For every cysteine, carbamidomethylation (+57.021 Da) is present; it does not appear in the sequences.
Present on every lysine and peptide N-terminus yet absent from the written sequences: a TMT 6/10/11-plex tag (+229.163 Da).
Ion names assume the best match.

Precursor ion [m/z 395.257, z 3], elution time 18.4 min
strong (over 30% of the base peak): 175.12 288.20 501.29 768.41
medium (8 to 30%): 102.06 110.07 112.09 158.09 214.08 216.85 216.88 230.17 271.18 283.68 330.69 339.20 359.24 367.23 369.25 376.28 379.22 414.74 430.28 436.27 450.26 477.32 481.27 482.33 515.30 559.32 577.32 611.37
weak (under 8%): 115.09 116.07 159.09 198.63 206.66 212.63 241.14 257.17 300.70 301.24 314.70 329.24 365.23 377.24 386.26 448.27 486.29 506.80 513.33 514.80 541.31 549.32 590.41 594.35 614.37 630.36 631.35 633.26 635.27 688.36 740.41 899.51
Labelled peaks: 230.17 -> tag ion | 376.28 -> y1 | 477.32 -> y2 | 481.27 -> b3 | 110.07 -> Imm-H | 241.14 -> b3²⁺ | 212.63 -> b2²⁺ | 590.41 -> y3 | 594.35 -> b4
Peptide call: GHGIITK
Chance of being right: 0.90
Theoretical neutral mass: 1182.7490 Da
Matched intensity: 15%
Bond coverage: 5 of 6
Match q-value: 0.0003
Organism: Rattus norvegicus
Order taken from the database: G1-H2
Probable second peptide in the scan: RLEEAALR, 3+, precursor 396.24. Ions: 175.12 -> y1 | 288.20 -> y2 | 359.24 -> y3 | 430.28 -> y4 | 559.32 -> y5 | 688.36 -> y6 | 899.51 -> b6

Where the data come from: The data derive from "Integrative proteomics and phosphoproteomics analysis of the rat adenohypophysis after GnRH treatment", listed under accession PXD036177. The origin of the sample is Rattus norvegicus. Sample conditions: material: adenohypophysis; multiplexed conditions: negative control and GnRH (gonadorelin) treated. Protease: trypsin. Instrument = Q Exactive HF; fragmentation = HCD.